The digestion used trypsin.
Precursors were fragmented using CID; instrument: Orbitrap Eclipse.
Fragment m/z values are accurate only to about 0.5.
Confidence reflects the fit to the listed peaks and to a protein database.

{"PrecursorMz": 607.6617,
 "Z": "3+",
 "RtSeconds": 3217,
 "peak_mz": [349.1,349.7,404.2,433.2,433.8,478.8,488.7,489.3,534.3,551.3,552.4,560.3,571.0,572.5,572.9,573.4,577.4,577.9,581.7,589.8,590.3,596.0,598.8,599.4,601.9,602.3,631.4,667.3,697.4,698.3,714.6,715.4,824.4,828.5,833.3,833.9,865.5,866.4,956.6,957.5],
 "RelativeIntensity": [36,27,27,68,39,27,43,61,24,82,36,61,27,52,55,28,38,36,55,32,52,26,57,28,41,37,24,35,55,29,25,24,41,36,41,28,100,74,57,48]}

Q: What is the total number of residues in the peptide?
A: 14 residues in total.

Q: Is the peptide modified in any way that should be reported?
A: Yes. Present: a TMTpro tag on the N-terminus.

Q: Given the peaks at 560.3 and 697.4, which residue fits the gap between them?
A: The interval measures 137.1 and matches histidine (H), residue mass 137.1.

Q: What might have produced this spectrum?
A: [TMTpro]-VFYNQPAHASGAVR (prob. 99%)

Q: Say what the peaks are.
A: 349.1 = y(7)++, 404.2 = b(1), 433.2 = y(9)++, 478.8 = b(5)++, 489.3 = y(5), 534.3 = b(2)-NH3, 551.3 = b(2), 552.4 = b(2) iso1, 560.3 = y(6), 601.9 = precursor-H2O+++, 631.4 = b(8)++, 667.3 = b(9)++, 697.4 = y(7), 698.3 = y(7) iso1, 824.4 = b(13)++, 828.5 = b(4), 865.5 = y(9), 956.6 = b(5)

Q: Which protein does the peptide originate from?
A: Tellurium resistance protein TerA (KY5_0837c, A0A291Q2Z3), residues 51 to 64.

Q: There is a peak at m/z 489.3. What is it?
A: Peak m/z 489.3 -> y(5): the last 5 residues (SGAVR), charge 1+.

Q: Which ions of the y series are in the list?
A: y5, y6, y7 and y9.